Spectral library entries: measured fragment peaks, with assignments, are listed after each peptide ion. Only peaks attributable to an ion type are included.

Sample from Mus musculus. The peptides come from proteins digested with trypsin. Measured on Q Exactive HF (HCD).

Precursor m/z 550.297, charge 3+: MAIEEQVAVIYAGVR
Mz 129.066 Int 10 "AG internal"; Mz 129.103 Int 13 "GV-CO internal";
Mz 136.076 Int 62 "immonium Y"; Mz 143.118 Int 16 "VA-CO internal";
Mz 157.097 Int 5 "GV internal"; Mz 157.134 Int 27 "AI-CO internal";
Mz 158.092 Int 15 "y1-NH3"; Mz 171.113 Int 9 "VA internal";
Mz 175.090 Int 15 "a2"; Mz 175.119 Int 41 "y1";
Mz 185.128 Int 13 "AI internal"; Mz 185.165 Int 20 "VI-CO internal";
Mz 203.085 Int 20 "b2"; Mz 207.113 Int 6 "YA-CO internal";
Mz 213.160 Int 6 "VI internal"; Mz 215.140 Int 8 "IE-CO internal";
Mz 228.135 Int 7 "QV internal"; Mz 235.108 Int 6 "YA internal";
Mz 240.097 Int 15 "EQ-H2O internal"; Mz 241.081 Int 11 "EE-H2O internal";
Mz 243.133 Int 11 "IE internal"; Mz 249.160 Int 15 "IY-CO internal";
Mz 257.162 Int 6 "y2-NH3"; Mz 258.109 Int 10 "EQ internal";
Mz 259.092 Int 6 "EE internal"; Mz 277.155 Int 6 "IY internal";
Mz 292.129 Int 5 "YAG internal"; Mz 316.170 Int 10 "b3";
Mz 331.209 Int 31 "y3"; Mz 369.144 Int 12 "EEQ-H2O internal";
Mz 372.177 Int 7 "IEE internal"; Mz 385.219 Int 9 "y4-NH3";
Mz 387.151 Int 11 "EEQ internal"; Mz 391.198 Int 5 "YAGV internal";
Mz 402.246 Int 58 "y4"; Mz 445.213 Int 7 "b4";
Mz 548.283 Int 7 "y5-NH3"; Mz 565.310 Int 100 "y5";
Mz 574.256 Int 8 "b5"; Mz 678.394 Int 72 "y6";
Mz 702.313 Int 25 "b6"; Mz 777.463 Int 50 "y7";
Mz 801.383 Int 14 "b7"; Mz 848.497 Int 30 "y8"
Confidence: 99%

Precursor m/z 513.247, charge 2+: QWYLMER
Mz 136.076 Int 100 "immonium Y"; Mz 158.092 Int 6 "y1-NH3";
Mz 159.092 Int 10 "immonium W"; Mz 175.119 Int 50 "y1";
Mz 287.149 Int 6 "a2"; Mz 297.135 Int 12 "b2-H2O";
Mz 304.160 Int 7 "y2"; Mz 418.174 Int 4 "y3-NH3";
Mz 435.202 Int 28 "y3"; Mz 504.237 Int 8 "precursor-H2O++";
Mz 548.287 Int 24 "y4"; Mz 711.348 Int 37 "y5"
Confidence: 99%

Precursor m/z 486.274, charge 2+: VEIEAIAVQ
Mz 130.050 Int 80 "y1-NH3"; Mz 147.077 Int 100 "y1";
Mz 201.124 Int 19 "a2"; Mz 211.108 Int 3 "b2-H2O";
Mz 228.135 Int 11 "y2-H2O"; Mz 229.118 Int 24 "b2";
Mz 246.145 Int 16 "y2"; Mz 256.166 Int 6 "AIA internal";
Mz 284.195 Int 2 "IAV internal"; Mz 296.162 Int 4 "IEA-H2O internal";
Mz 300.156 Int 6 "y3-NH3"; Mz 314.171 Int 17 "IEA internal";
Mz 342.202 Int 6 "b3"; Mz 354.166 Int 4 "EIE-H2O internal";
Mz 372.177 Int 3 "EIE internal"; Mz 385.207 Int 6 "EAIA internal";
Mz 413.242 Int 5 "y4-NH3"; Mz 443.212 Int 7 "EIEA internal";
Mz 471.246 Int 3 "b4"; Mz 484.277 Int 5 "y5-NH3";
Mz 542.285 Int 11 "b5"; Mz 613.316 Int 4 "y6-NH3";
Mz 655.366 Int 4 "b6"; Mz 854.471 Int 17 "y8-H2O"
Confidence: 99%

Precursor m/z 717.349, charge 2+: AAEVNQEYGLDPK
Mz 129.102 Int 92 "y1-H2O"; Mz 130.086 Int 27 "y1-NH3";
Mz 136.076 Int 35 "immonium Y"; Mz 143.082 Int 41 "b2";
Mz 147.113 Int 39 "y1"; Mz 226.154 Int 17 "y2-H2O";
Mz 227.139 Int 5 "y2-NH3"; Mz 244.129 Int 5 "a3";
Mz 244.166 Int 100 "y2"; Mz 272.124 Int 42 "b3";
Mz 300.155 Int 6 "AEV internal"; Mz 326.171 Int 9 "LDP internal";
Mz 341.184 Int 6 "y3-H2O"; Mz 343.199 Int 10 "a4";
Mz 359.191 Int 8 "y3"; Mz 371.190 Int 6 "b4";
Mz 372.150 Int 7 "NQE internal"; Mz 449.204 Int 7 "YGLD internal";
Mz 692.361 Int 10 "y6"; Mz 821.401 Int 10 "y7";
Mz 1063.506 Int 11 "y9"
Confidence: 99%